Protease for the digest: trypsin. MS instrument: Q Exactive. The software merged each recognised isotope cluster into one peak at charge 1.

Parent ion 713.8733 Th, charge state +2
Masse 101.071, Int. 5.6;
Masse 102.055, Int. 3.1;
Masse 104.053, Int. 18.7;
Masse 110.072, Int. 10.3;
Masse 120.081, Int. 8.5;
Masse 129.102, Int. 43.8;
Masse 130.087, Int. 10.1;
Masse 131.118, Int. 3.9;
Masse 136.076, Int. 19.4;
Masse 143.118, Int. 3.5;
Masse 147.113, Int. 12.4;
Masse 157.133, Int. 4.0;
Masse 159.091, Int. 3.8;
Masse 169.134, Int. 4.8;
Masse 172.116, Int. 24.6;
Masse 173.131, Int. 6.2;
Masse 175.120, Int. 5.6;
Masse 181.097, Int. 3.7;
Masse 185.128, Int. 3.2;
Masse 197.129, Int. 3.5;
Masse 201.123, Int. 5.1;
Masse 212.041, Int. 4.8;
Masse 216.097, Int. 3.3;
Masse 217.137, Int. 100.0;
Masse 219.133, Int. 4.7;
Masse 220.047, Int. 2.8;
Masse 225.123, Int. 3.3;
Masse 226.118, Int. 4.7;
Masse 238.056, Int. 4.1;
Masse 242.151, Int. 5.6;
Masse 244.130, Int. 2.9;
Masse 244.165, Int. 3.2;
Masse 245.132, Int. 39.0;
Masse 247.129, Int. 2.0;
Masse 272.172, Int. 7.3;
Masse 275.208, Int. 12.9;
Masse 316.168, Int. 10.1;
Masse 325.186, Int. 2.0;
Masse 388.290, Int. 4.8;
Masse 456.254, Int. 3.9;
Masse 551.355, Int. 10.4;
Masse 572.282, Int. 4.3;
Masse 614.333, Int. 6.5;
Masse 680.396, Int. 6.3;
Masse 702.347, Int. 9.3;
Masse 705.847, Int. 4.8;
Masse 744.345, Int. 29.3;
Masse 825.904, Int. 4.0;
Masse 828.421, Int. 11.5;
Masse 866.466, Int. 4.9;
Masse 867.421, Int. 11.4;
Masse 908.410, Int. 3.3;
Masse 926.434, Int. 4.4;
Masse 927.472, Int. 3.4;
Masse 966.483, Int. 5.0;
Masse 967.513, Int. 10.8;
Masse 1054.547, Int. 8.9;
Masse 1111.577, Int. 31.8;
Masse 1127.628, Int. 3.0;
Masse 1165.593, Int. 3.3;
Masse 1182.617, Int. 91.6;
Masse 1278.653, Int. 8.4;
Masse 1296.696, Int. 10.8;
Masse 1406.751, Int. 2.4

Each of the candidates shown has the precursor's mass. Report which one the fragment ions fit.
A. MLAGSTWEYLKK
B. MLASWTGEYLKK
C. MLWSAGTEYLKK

Answer: A
b and y ions matched to peaks: 12 for A, 9 for B and 7 for C.

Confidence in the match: 0.99
Fragment annotation: 147.11 y1, 275.21 y2, 388.29 y3, 551.36 y4, 680.40 y5, 866.47 y6, 967.51 y7, 1054.55 y8, 1111.58 y9, 1182.62 y10, 245.13 b2, 316.17 b3, 129.10 y1-H2O, 130.09 y1-NH3, 1165.59 y10-NH3, 1278.65 y11-NH3, 217.14 a2, 157.13 int(LA-CO), 185.13 int(LA), 216.10 int(AGS), 242.15 int(LAG), 102.06 Imm-E, 104.05 Imm-M, 136.08 Imm-Y, 159.09 Imm-W